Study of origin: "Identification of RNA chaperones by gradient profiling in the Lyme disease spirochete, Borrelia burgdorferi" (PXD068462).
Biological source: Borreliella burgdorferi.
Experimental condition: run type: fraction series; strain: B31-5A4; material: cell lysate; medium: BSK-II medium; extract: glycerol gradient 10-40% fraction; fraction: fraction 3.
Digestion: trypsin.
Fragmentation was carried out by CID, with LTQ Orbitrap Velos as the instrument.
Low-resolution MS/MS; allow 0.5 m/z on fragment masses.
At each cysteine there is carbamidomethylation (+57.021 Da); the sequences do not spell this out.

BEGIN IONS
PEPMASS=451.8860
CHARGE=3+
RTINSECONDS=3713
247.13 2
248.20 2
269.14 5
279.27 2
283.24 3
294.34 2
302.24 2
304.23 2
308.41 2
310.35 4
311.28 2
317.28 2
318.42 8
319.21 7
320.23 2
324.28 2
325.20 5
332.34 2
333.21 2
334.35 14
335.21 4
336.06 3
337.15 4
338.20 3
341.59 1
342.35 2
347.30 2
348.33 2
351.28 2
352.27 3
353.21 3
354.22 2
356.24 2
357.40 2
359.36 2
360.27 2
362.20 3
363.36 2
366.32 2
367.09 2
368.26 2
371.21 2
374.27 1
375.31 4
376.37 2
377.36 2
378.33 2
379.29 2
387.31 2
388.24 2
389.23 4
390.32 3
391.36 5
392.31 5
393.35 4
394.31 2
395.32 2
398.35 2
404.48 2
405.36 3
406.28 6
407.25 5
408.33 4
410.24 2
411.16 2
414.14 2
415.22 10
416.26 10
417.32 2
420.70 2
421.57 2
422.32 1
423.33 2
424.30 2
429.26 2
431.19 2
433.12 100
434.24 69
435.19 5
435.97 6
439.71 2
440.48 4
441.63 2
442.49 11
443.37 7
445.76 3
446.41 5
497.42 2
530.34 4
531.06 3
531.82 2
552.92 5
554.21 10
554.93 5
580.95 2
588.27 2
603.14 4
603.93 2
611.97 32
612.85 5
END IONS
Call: MDNDEIFSKVR, probability 90%
Elemental formula: C57H92N16O20S
Monoisotopic mass: 1352.6395 Da
Precursor error: -2.4 ppm
Backbone bonds with an ion: 3 of 10
Protein match: Acyl carrier protein (acpP, O51647)
Observed mass: 1352.636 Da
Order taken from the database: N3-F7, S8-R11
Peak annotations: 433.12 [b(7)^2+]; 554.21 [y(9)^2+]; 611.97 [y(10)^2+]